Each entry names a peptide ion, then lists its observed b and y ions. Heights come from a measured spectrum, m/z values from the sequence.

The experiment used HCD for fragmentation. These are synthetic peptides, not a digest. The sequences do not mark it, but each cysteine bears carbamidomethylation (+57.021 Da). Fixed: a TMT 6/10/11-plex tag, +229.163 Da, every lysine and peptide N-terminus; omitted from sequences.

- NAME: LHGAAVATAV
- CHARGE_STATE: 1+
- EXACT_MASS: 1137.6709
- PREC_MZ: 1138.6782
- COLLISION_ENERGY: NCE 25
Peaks
343.254 / 7 "b1"
480.313 / 36 "b2"
537.335 / 13 "b3"
608.372 / 24 "b4"
679.409 / 51 "b5"
778.477 / 100 "b6"
796.431 / 32 "y9"
849.514 / 68 "b7"
950.562 / 38 "b8"
1021.599 / 49 "b9"

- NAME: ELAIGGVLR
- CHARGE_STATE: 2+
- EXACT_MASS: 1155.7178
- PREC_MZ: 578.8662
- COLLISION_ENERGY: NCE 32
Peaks
175.119 / 61 "y1"
288.203 / 4 "y2"
359.213 / 42 "b1"
444.293 / 9 "y4"
472.297 / 26 "b2"
501.314 / 18 "y5"
543.334 / 41 "b3"
614.398 / 15 "y6"
656.418 / 39 "b4"
685.436 / 41 "y7"
713.440 / 16 "b5"
770.461 / 80 "b6"
798.520 / 63 "y8"
869.529 / 100 "b7"
982.613 / 48 "b8"

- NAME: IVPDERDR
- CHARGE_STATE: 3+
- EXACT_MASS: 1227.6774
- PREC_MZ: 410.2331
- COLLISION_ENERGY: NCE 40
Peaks
175.119 / 56 "y1"
223.627 / 25 "y3++"
288.148 / 100 "y4++"
290.146 / 45 "y2"
343.254 / 84 "b1"
345.662 / 1 "y5++"
394.188 / 9 "y6++"
442.323 / 43 "b2"
443.723 / 5 "y7++"
539.375 / 1 "b3"
575.290 / 2 "y4"
654.402 / 16 "b4"
787.369 / 3 "y6"

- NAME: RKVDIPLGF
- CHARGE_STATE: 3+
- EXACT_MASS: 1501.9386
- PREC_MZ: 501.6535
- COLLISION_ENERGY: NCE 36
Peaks
166.086 / 26 "y1"
223.108 / 15 "y2"
386.271 / 1 "b1"
421.802 / 2 "b3++"
433.245 / 4 "y4"
479.316 / 100 "b4++"
535.858 / 23 "b5++"
546.329 / 2 "y5"
584.384 / 25 "b6++"
640.926 / 16 "b7++"
669.437 / 16 "b8++"
957.625 / 3 "b4"
1070.709 / 2 "b5"

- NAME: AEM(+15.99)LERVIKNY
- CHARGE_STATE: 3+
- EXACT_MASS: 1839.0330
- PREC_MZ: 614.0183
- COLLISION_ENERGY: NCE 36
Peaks
182.081 / 10 "y1"
296.124 / 10 "y2"
301.207 / 30 "b1"
430.250 / 63 "b2"
488.260 / 17 "b6++"
511.321 / 77 "y6++"
575.843 / 23 "y7++"
577.285 / 43 "b3"
594.336 / 6 "b8++"
632.385 / 47 "y8++"
653.382 / 100 "y3"
690.369 / 33 "b4"
705.902 / 11 "y9++"
766.466 / 86 "y4"
819.412 / 17 "b5"
865.534 / 63 "y5"

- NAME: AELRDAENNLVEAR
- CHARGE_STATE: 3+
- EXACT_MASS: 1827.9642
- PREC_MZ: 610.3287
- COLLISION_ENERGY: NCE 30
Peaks
175.119 / 11 "y1"
246.156 / 68 "y2"
301.207 / 3 "b1"
350.221 / 4 "b4++"
375.199 / 2 "y3"
407.735 / 10 "b5++"
430.250 / 23 "b2"
474.267 / 7 "y4"
507.775 / 10 "b7++"
508.262 / 6 "y9++"
543.334 / 3 "b3"
564.796 / 3 "b8++"
621.817 / 14 "b9++"
678.359 / 22 "b10++"
700.368 / 33 "y12++"
701.394 / 13 "y6"
727.894 / 23 "b11++"
764.889 / 3 "y13++"
792.415 / 100 "b12++"
815.437 / 10 "y7"
827.934 / 9 "b13++"

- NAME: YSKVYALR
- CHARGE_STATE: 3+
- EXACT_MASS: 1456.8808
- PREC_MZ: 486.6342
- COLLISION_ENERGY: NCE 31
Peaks
175.119 / 87 "y1"
288.203 / 2 "y2"
359.240 / 2 "y3"
393.234 / 7 "b1"
419.265 / 13 "b3++"
468.800 / 37 "b4++"
480.266 / 2 "b2"
489.819 / 3 "y6++"
522.303 / 5 "y4"
533.335 / 18 "y7++"
550.331 / 49 "b5++"
585.850 / 100 "b6++"
621.372 / 5 "y5"
642.392 / 57 "b7++"
1170.692 / 1 "b6"

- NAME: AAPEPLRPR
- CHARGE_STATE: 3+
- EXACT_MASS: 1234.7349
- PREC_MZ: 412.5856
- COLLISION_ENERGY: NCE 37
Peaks
175.119 / 54 "y1"
214.640 / 3 "y3++"
272.172 / 20 "y2"
301.207 / 21 "b1"
319.708 / 68 "y5++"
372.244 / 100 "b2"
432.756 / 21 "y7++"
468.275 / 15 "y8++"
469.297 / 4 "b3"
598.340 / 35 "b4"
638.410 / 10 "y5"
864.505 / 10 "y7"

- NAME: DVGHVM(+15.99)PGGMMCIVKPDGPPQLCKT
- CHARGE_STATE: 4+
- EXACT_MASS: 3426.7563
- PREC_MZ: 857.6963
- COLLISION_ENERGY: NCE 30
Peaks
319.677 / 36 "b4++"
345.197 / 7 "b1"
369.211 / 36 "b5++"
442.729 / 100 "b6++"
477.323 / 5 "y2"
501.287 / 5 "b3"
519.766 / 7 "b8++"
536.805 / 10 "y7++"
548.276 / 14 "b9++"
613.797 / 17 "b10++"
637.354 / 7 "y3"
638.346 / 26 "b4"
671.355 / 5 "y10++"
679.317 / 10 "b11++"
696.361 / 10 "b15+++"
737.414 / 17 "b5"
750.438 / 5 "y4"
759.332 / 5 "b12++"
767.054 / 17 "b17+++"
786.061 / 7 "b18+++"
815.874 / 5 "b13++"
848.779 / 26 "y19+++"
849.984 / 12 "y11++"
884.450 / 21 "b6"
899.518 / 14 "y12++"
956.061 / 10 "y13++"
975.549 / 7 "y6"
1036.076 / 14 "y14++"
1044.037 / 5 "b15++"
1072.602 / 5 "y7"
1092.564 / 5 "b16++"
1101.596 / 17 "y15++"
1129.624 / 31 "y8"
1167.116 / 5 "y16++"
1195.627 / 5 "y17++"
1224.138 / 5 "y18++"
1272.664 / 31 "y19++"
1341.703 / 21 "y10"